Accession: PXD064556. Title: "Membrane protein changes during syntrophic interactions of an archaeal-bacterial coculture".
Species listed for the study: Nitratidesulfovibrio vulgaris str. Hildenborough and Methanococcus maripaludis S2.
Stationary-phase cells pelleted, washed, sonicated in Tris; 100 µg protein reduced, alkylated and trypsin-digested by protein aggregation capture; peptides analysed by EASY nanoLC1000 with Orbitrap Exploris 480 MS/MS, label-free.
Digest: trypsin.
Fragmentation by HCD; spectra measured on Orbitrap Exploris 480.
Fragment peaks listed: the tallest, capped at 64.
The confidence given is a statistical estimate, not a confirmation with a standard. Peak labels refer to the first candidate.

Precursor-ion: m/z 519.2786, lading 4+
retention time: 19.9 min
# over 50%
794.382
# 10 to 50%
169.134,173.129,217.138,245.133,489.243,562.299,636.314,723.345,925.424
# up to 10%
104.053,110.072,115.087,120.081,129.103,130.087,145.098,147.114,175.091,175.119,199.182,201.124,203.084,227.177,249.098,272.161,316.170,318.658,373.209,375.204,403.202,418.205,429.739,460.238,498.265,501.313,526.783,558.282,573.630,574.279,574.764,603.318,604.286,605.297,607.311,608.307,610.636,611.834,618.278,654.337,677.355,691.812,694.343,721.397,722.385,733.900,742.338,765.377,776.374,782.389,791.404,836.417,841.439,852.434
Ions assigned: imm. M = 104.053, imm. H = 110.072, y1 = 175.119, a2 = 199.182, b2 = 227.177, y9 3+ = 375.204, y6 2+ = 429.739, y7 2+ = 498.265, y8 2+ = 526.783, y9 2+ = 562.299, y14 3+ = 573.630, y10-NH3 2+ = 603.318, b5 = 608.307, y10 2+ = 611.834, y16 3+ = 654.337, y11 2+ = 677.355, b6 = 721.397, y12 2+ = 733.900, b14-NH3 2+ = 782.389, y13 2+ = 791.404, y6-NH3 = 841.439, b7 = 852.434
Best match: LLEHDIMVAGHHINYRR (0.99)
Calculated monoisotopic mass: 2073.0690 Da | Intensity explained: 21% | Bonds covered: 12 of 16 | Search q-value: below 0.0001 | Source protein: L-aspartate oxidase (nadB, Q72B29) | Residues: 65-81 | Species: Nitratidesulfovibrio vulgaris
Probably co-isolated: LMASFANER (2+), giving b2 = 245.133, b3 = 316.170, b4 = 403.202, y3 = 418.205, y4 = 489.243, y5 = 636.314, y6 = 723.345, y7 = 794.382, y8 = 925.424